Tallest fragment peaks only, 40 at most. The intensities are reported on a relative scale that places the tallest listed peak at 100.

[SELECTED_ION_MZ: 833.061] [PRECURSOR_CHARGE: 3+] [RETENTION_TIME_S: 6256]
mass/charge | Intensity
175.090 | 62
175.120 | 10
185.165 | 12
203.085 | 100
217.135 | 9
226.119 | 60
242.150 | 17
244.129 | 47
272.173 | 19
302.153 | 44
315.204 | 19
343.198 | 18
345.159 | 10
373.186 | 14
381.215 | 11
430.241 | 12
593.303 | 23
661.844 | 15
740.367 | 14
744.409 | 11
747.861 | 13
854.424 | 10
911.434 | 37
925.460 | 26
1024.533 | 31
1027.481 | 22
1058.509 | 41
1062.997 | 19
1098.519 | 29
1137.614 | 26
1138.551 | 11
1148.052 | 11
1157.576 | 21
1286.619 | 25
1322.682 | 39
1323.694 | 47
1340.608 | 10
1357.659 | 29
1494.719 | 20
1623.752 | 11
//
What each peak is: 203.085: b2; 175.090: a2; 302.153: b3; 1058.509: y9; 911.434: y8; 1098.519: y20++; 1357.659: y12; 1286.619: y11; 593.303: y5; 1027.481: y18++; 1157.576: y10; 1494.719: y13; 272.173: y2; 1062.997: b20++; 242.150: internal VAA; 373.186: b4; 740.367: y6; 747.861: y13++; 430.241: y4; 1623.752: y14; 1148.052: y21++; 854.424: y7; 175.120: y1; 1340.608: b13
Top hit: AMVAAGEMLEHAEVFGNFYGTPR, near certain, 99%
PTMs: none | Molecular formula: C111H165N29O33S2 | Calculated mass: 2496.1566 Da | Intensity explained: 61% | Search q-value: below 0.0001 | Neutral mass: 2496.161 Da | Order not shown by the fragments: A1-M2, G6-L9

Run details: Sample organism: Paracoccus denitrificans PD1222. The sample: strain: PD1222; material: cells; time: mid-exponential phase; extract: SDS lysate, tryptic peptides (SP3). The digesting enzyme was trypsin. Note that the instrument was Q Exactive.